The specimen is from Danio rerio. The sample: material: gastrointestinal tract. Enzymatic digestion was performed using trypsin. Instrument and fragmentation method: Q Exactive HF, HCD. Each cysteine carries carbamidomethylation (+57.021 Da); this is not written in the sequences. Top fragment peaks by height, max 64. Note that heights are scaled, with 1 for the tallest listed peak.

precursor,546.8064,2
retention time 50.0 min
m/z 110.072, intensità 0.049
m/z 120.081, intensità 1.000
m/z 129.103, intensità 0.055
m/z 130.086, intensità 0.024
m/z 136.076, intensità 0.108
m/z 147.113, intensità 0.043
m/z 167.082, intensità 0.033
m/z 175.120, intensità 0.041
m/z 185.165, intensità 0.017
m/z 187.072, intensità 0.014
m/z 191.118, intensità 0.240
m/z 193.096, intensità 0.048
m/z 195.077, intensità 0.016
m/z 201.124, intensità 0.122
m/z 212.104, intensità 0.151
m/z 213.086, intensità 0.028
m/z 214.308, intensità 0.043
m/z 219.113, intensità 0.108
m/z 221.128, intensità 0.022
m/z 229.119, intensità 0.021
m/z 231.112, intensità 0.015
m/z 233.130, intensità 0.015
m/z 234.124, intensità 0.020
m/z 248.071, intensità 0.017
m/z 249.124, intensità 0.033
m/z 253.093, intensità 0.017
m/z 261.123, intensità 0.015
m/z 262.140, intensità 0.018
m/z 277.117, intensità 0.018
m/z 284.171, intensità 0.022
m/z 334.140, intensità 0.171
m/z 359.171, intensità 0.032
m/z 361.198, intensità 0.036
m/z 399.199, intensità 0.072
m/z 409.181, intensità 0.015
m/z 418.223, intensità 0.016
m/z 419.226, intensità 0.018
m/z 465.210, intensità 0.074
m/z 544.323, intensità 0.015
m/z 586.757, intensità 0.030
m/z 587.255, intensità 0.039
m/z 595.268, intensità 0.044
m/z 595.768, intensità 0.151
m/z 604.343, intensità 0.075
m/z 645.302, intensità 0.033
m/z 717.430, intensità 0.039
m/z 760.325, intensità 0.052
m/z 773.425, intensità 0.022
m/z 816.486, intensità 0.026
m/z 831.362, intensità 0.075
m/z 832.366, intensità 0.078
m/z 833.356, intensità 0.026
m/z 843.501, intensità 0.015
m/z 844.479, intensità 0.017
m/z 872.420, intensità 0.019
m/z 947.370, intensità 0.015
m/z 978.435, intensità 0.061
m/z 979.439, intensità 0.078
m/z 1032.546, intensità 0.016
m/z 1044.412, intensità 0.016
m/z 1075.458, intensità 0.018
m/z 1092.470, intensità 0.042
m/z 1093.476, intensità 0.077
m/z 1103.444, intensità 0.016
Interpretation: FTQLSQLQK, low, 60%
Observed mass: 1091.598 Da
What each peak is: 120.08 immonium F | 129.10 y1-18 | 147.11 y1 | 249.12 b2 | 359.17 b3-18 | 130.09 y1-17 | 221.13 a2 | 844.48 y7 | 231.11 b2-18